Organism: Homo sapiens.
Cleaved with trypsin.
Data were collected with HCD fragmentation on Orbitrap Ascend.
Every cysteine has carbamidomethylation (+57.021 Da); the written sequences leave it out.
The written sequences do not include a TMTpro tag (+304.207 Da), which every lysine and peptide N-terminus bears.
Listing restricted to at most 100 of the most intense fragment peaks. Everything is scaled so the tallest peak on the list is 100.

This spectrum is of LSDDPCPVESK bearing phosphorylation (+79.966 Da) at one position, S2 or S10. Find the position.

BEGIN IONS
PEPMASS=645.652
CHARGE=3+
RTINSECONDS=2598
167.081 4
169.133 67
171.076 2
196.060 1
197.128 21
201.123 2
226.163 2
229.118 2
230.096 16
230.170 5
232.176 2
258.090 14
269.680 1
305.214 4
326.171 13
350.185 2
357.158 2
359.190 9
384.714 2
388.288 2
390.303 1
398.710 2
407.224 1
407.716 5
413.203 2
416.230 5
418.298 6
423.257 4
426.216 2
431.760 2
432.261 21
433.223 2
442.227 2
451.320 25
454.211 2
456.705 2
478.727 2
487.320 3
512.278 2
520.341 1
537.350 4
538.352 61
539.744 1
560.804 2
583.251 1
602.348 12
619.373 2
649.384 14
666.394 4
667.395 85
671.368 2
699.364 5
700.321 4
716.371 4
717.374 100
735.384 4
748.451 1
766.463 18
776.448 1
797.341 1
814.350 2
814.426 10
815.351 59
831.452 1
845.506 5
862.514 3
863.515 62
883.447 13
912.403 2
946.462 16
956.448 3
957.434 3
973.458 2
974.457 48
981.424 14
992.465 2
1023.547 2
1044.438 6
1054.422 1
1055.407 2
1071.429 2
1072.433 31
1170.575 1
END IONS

Checked against y2+ at 538.352, y3+ at 667.395 and y5+ at 863.515: S2 fits, no fit for S10. S2 bears the modification, and the peptide is LS(+79.97)DDPCPVESK.

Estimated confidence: 0.99
What each peak is: b4-H3PO4+ at 717.37, y3+ at 667.40, int. PV-CO at 169.13, y5+ at 863.52, y2+ at 538.35, b4+ at 815.35, b6-H3PO4+ at 974.46, b6+ at 1072.43, y1+ at 451.32, y5++ at 432.26, int. PV at 197.13, y4+ at 766.46, int. PC-CO at 230.10, int. PC at 258.09, y3-H2O+ at 649.38, int. PVE at 326.17, b3-H3PO4+ at 602.35, b5-H3PO4+ at 814.43, b1+ at 418.30, a6+ at 1044.44, y5-H2O+ at 845.51, tag ion at 305.21, b3+ at 700.32, y5-H2O++ at 423.26, b2-H3PO4+ at 487.32, int. VE at 229.12, int. PVES at 413.20, y7++ at 560.80, int. PCPV at 454.21, y6++ at 512.28, b5+ at 912.40, int. CPV at 357.16, y6+ at 1023.55, int. VE-CO at 201.12, y1++ at 226.16, y2-H2O+ at 520.34, b6-H2O+ at 1054.42, y4-H2O+ at 748.45, y2++ at 269.68, a1+ at 390.30, b4-H2O+ at 797.34, b8-H3PO4+ at 1170.58, int. PCPVE at 583.25